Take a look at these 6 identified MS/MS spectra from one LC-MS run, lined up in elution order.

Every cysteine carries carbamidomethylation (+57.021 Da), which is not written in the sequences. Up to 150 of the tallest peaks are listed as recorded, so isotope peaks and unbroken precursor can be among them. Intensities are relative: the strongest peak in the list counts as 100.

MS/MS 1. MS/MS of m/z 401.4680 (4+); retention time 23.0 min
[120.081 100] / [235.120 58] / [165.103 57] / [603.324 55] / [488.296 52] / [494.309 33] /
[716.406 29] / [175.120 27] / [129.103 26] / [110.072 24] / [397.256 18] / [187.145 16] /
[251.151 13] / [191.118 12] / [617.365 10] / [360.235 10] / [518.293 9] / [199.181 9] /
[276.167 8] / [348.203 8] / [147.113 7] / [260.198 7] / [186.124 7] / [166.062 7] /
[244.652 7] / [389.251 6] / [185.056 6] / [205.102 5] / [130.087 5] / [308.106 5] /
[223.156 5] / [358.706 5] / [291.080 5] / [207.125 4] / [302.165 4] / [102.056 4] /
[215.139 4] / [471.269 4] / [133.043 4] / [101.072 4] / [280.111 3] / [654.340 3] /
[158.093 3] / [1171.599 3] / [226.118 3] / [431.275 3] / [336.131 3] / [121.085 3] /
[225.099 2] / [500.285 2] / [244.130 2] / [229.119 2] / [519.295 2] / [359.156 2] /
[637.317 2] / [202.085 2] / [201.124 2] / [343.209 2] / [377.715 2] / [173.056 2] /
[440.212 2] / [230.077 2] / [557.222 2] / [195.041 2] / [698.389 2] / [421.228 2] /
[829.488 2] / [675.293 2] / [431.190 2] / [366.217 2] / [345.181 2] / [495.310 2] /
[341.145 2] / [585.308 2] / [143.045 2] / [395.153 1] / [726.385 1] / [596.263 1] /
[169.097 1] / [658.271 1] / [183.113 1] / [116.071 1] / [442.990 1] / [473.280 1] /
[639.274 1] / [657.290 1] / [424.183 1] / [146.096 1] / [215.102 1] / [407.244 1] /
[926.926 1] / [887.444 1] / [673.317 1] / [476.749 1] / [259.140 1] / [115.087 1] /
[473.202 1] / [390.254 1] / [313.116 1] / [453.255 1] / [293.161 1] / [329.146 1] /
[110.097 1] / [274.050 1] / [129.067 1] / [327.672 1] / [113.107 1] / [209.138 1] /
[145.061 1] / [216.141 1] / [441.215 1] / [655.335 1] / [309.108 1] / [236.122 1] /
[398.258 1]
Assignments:
y1 +R 175.12
y3 +GK 360.24
y4 +A 431.28
y5 +G 488.30
y5^2+ 244.65
y6 +D 603.32
y6^2+ 302.17
y7 +I 716.41
y7^2+ 358.71
y8 +I 829.49
b2 +VD 215.10
b6 673.32
b8 +TI 887.44
y1-17 158.09
y3-17 343.21
y5-17 471.27
y6-18 585.31
y6-18^2+ 293.16
y7-18 698.39
b4-18 440.21
int(DKD) 359.16
int(DKDN) 473.20
b4-18 isotope 441.22
Rank 1: VDKDNTTIIDGAGKR, secure, 99%

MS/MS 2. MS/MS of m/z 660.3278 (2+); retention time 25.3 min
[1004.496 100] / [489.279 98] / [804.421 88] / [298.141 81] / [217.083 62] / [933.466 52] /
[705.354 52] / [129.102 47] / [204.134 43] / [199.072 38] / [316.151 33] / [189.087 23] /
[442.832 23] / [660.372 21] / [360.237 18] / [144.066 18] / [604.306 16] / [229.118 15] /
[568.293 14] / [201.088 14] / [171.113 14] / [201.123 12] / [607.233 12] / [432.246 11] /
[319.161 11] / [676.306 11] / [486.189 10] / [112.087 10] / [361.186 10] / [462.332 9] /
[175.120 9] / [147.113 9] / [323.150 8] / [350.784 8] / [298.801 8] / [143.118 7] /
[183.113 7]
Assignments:
y1 +K 147.11
y2 +G 204.13
y3 +R 360.24
y4 +E 489.28
y5 +D 604.31
y6 +T 705.35
y7 +V 804.42
y8 +E 933.47
y9 +A 1004.50
b2 +DT 217.08
b3 +V 316.15
y1-18 129.10
b2-18 199.07
b3-18 298.14
a2 189.09
int(VA-28) 143.12
int(VA) 171.11
int(TV-18) 183.11
int(AE) 201.09
int(TV) 201.12
int(EV) 229.12
imm R-17 112.09
Rank 1: DTVAEVTDERGK, secure, 99%

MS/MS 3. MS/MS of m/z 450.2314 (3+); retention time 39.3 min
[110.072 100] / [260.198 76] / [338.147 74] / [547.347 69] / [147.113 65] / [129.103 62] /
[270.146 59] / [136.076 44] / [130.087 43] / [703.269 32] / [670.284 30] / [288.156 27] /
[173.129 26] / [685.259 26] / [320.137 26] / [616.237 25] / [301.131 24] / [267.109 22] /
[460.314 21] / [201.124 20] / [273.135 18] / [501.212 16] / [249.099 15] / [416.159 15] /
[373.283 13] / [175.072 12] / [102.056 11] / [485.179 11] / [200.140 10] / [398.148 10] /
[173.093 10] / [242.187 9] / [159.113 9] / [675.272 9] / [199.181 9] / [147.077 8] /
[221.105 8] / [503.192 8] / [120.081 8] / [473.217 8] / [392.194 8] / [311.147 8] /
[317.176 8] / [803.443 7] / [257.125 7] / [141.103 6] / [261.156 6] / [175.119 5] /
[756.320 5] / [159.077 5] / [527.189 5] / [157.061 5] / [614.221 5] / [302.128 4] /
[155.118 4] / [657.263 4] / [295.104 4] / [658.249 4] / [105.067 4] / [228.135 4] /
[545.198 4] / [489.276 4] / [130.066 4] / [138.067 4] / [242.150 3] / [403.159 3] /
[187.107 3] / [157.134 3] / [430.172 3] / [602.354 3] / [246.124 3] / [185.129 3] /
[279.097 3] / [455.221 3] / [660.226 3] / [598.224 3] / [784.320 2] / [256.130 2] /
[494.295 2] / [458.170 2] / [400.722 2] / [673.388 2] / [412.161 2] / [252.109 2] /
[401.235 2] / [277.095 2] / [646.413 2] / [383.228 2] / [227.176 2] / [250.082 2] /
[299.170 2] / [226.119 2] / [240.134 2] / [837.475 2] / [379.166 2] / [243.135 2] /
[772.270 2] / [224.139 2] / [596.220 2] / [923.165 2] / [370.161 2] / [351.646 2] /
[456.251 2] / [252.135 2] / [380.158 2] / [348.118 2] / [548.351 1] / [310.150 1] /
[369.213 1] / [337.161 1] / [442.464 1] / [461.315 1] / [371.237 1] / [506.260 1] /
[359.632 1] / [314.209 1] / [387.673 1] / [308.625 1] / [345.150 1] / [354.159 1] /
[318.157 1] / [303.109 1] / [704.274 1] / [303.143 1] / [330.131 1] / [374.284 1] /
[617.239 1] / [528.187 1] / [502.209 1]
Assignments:
y1 +K 147.11
y2 +L 260.20
y3 +I 373.28
y4 +S 460.31
y5 +S 547.35
y6 +V 646.41
b3 +AEH 338.15
b4 +Y 501.21
b5 +D 616.24
b5^2+ 308.63
b6 +S 703.27
y1-18 129.10
y1-17 130.09
y2-18 242.19
b3-18 320.14
b5-18 598.22
b6-18 685.26
a2 173.09
a3 310.15
a4 473.22
a6 675.27
int(SS-28) 147.08
int(SS-18) 157.06
int(SV-28) 159.11
int(SI-28) 173.13
int(SS) 175.07
int(SV) 187.11
int(IL-28) 199.18
int(SI) 201.12
int(IL) 227.18
int(EH-18) 249.10
int(EH) 267.11
int(SSI-18) 270.15
int(HY-28) 273.14
int(YD) 279.10
int(SSI) 288.16
int(HY) 301.13
int(SIL) 314.21
int(EHY-18) 412.16
int(HYD) 416.16
int(EHY) 430.17
int(HYDS) 503.19
int(EHYD) 545.20
imm E 102.06
imm H 110.07
imm Y 136.08
y3 isotope 374.28
y4 isotope 461.32
y5 isotope 548.35
b5 isotope 617.24
b6 isotope 704.27
Rank 1: AEHYDSVSSILK, secure, 99%

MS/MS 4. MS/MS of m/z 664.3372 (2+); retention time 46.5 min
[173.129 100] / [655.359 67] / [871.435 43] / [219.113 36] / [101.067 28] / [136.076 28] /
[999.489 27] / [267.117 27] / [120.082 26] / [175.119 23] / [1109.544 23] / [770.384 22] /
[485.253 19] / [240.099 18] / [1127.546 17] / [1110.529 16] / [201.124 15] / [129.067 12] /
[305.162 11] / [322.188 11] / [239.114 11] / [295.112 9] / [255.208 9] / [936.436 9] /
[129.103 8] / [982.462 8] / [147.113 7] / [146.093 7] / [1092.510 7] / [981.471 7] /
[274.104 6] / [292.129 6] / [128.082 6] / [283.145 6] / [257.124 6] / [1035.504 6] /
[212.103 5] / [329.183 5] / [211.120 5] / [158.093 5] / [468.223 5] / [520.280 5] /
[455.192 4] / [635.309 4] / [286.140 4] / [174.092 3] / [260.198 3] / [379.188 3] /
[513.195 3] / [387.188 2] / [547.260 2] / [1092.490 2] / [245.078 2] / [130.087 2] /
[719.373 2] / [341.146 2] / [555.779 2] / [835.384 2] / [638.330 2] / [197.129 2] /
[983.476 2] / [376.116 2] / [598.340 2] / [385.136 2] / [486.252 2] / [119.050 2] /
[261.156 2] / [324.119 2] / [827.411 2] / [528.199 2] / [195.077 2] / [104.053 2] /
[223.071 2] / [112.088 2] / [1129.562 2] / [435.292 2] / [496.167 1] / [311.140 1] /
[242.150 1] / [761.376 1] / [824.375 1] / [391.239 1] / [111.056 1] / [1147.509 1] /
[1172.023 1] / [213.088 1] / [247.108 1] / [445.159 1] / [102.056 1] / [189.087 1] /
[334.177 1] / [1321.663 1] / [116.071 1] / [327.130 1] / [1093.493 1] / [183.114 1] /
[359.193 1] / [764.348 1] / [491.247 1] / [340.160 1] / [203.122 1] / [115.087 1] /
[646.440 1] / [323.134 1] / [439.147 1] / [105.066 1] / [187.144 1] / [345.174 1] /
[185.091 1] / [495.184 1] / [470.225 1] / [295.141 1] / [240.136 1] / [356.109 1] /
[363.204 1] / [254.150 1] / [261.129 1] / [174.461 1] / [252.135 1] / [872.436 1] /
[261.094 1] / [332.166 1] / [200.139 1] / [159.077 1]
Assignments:
y1 +R 175.12
y2 +F 322.19
y3 +Y 485.25
y4 +L 598.34
y5 +G 655.36
y6 +D 770.38
y7 +T 871.44
y8 +Q 999.49
y9 +Q 1127.55
b2 +SI 201.12
b3 +Q 329.18
y1-17 158.09
y2-17 305.16
y3-17 468.22
y5-17 638.33
y8-17 982.46
y8-18^2+ 491.25
y9-18 1109.54
y9-17 1110.53
b2-18 183.11
a2 173.13
int(IQ) 242.15
int(QQ) 257.12
int(TDG) 274.10
int(YF-28) 283.15
int(DGL) 286.14
int(YF) 311.14
int(GLY) 334.18
int(TDGL) 387.19
imm R-17 112.09
imm F 120.08
imm Y 136.08
y3 isotope 486.25
y7 isotope 872.44
Rank 1: SIQQTDGLYFR, secure, 99%
Likely also present: YMVTAEDEMLK (2+), giving y1 147.11, y2 260.20, b2 295.11, y3 391.24, y4 520.28, y5 635.31, y6 764.35, y7 835.38, y8 936.44, y9 1035.50

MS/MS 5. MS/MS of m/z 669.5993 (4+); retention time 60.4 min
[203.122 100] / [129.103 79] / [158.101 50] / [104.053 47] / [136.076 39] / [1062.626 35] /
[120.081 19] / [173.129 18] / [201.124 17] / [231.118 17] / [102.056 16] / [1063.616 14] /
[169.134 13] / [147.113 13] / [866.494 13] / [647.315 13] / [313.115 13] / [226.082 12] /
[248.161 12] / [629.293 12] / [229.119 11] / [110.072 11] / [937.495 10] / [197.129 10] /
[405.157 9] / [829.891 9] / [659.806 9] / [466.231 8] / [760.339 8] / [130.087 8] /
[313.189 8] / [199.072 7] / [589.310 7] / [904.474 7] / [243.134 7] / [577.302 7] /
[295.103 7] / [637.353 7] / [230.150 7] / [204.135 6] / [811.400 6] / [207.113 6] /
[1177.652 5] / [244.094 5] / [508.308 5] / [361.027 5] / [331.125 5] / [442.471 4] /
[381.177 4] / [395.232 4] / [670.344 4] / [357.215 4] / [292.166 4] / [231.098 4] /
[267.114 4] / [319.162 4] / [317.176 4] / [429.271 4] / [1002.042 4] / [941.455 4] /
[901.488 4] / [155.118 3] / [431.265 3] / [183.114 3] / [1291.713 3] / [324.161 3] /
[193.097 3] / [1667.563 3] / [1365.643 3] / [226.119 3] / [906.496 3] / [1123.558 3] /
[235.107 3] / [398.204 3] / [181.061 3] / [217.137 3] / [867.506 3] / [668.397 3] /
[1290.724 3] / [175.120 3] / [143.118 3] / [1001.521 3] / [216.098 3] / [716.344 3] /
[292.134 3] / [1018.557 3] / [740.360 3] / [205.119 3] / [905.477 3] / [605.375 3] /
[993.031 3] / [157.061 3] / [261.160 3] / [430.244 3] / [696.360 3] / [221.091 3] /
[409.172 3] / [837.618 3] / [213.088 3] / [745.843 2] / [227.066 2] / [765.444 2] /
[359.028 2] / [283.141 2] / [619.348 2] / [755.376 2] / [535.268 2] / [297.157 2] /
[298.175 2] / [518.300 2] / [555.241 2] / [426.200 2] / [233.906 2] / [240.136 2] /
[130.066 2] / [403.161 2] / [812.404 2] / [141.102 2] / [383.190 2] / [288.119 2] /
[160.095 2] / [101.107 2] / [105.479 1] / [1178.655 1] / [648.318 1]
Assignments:
y1 +K 147.11
y2 +T 248.16
y3 +F 395.23
y4 +I 508.31
y5 +E 637.35
y6 +K 765.44
y7 +T 866.49
y9 +PV 1062.63
y10 +D 1177.65
y11 +L 1290.72
y15^2+ 901.49
y17^2+ +EA 1001.52
b2 +MV 231.12
y1-18 129.10
y1-17 130.09
y2-18 230.15
y5-18 619.35
y17-17^2+ 993.03
a2 203.12
int(PVT) 298.18
int(ENS-18) 313.12
int(ENS) 331.13
int(KLD) 357.22
int(KEIF) 518.30
int(PVTKEI) 668.40
imm K 101.11
imm E 102.06
imm M 104.05
imm F 120.08
imm Y 136.08
y10 isotope 1178.66
Rank 1: MVENSLEAYGYKLDPVTKEIFTK, secure, 99%

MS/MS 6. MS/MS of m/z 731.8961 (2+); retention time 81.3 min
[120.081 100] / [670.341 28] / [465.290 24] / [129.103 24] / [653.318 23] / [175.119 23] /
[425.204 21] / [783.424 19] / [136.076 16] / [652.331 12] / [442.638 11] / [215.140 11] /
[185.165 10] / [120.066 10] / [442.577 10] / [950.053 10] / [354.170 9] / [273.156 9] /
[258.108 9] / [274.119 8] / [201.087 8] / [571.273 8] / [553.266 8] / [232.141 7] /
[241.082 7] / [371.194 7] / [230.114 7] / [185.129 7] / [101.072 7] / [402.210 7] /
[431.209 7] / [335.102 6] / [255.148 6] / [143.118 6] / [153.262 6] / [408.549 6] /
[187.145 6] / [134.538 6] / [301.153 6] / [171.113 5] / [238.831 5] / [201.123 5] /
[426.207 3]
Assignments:
y1 +T 120.07
b2 +QE 258.11
b3 +L 371.19
b5 +AE 571.27
b6 +V 670.34
b7 +L 783.42
y2-18 215.14
b2-17 241.08
b3-17 354.17
b4-17 425.20
b5-18 553.27
b6-18 652.33
b6-17 653.32
a1 101.07
a2 230.11
int(LA) 185.13
int(AE) 201.09
int(GSGV) 301.15
imm F 120.08
b4-17 isotope 426.21
Rank 1: QELAEVLFGSGVIT, probable, 90%

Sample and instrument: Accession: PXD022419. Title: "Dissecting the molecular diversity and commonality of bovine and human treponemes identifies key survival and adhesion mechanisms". Sample details: material: cell pellet. The proteins underwent trypsin digestion. Recorded on Q Exactive.